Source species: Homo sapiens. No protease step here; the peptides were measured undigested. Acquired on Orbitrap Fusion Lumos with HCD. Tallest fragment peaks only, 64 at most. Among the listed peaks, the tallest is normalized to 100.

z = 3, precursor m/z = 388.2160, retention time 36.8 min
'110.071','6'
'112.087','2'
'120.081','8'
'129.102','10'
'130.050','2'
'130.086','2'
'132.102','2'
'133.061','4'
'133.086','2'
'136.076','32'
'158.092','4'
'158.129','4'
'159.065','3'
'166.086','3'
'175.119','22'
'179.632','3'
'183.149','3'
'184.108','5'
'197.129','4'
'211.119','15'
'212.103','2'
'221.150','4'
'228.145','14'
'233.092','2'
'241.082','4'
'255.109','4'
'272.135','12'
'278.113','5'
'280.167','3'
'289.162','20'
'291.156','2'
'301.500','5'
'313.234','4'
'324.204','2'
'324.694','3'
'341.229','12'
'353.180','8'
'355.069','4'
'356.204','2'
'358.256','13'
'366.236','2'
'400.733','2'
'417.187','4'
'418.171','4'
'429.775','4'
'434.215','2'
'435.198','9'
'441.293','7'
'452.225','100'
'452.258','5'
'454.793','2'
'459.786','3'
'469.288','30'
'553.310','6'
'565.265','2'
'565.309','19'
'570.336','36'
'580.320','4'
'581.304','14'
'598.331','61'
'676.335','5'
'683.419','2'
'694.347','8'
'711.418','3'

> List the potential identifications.
ARLQEIYNR
Assignment confidence: 99%

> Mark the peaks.
m/z 452.225: y3
m/z 598.331: b5
m/z 570.336: a5
m/z 136.076: immonium Y
m/z 469.288: b4
m/z 175.119: y1
m/z 289.162: y2
m/z 565.309: y4
m/z 211.119: b2-NH3
m/z 228.145: b2
m/z 581.304: b5-NH3
m/z 272.135: y2-NH3
m/z 341.229: b3
m/z 435.198: y3-NH3
m/z 694.347: y5
m/z 441.293: a4
m/z 452.258: b4-NH3
m/z 278.113: internal YN
m/z 676.335: y5-H2O
m/z 158.092: y1-NH3
m/z 580.320: b5-H2O
m/z 313.234: a3
m/z 711.418: b6
m/z 434.215: y3-H2O
m/z 291.156: b5-NH3++
m/z 112.087: immonium R-NH3
m/z 324.204: b3-NH3
m/z 683.419: a6

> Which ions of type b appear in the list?
b2, b3, b4, b5 and b6.

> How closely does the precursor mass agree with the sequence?
Calculated m/z 388.2158 implies an error of +0.6 ppm.

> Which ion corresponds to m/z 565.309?
Ion: y4. m/z: 565.309. Corresponds to the last 4 residues (IYNR), charge 1+.